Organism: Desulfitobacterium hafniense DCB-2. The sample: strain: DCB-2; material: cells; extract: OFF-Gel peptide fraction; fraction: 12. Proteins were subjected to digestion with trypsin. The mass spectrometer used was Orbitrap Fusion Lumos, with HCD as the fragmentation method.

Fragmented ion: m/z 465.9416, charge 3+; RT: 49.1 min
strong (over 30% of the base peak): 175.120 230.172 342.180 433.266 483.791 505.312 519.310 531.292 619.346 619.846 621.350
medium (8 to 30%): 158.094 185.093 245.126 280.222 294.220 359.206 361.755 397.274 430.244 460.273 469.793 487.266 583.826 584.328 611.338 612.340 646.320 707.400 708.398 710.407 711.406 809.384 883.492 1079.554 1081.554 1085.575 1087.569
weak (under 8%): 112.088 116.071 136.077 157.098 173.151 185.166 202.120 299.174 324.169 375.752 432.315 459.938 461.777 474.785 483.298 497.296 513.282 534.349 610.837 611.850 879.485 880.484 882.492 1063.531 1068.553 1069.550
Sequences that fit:
  (tmt)-K(tmt)YDTAPSR, secure, 99%
Modifications: a TMT 6/10/11-plex tag on the N-terminus and a TMT 6/10/11-plex tag on K1; Elemental formula: C56[13C]8H104N14[15N]2O18; Calculated monoisotopic mass: 1394.7924 Da; Precursor error: +7.6 ppm; Explained intensity: 50%; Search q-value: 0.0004; Protein's organism: Desulfitobacterium hafniense
Assignments: imm. R-NH3 = 112.09; imm. Y = 136.08; internal PS-CO = 157.10; y1-NH3 = 158.09; y1 = 175.12; internal PS = 185.09; intact tag = 230.17; y2-NH3 = 245.13; b1^2 = 294.22; y3-NH3 = 342.18; y3 = 359.21; b2^2 = 375.75; y4 = 430.24; b3^2 = 433.27; parent-H2O^3 = 459.94; b4-H2O^2 = 474.79; b4^2 = 483.79; y5-H2O = 513.28; b5^2 = 519.31; y5 = 531.29; y6 = 646.32; y7 = 809.38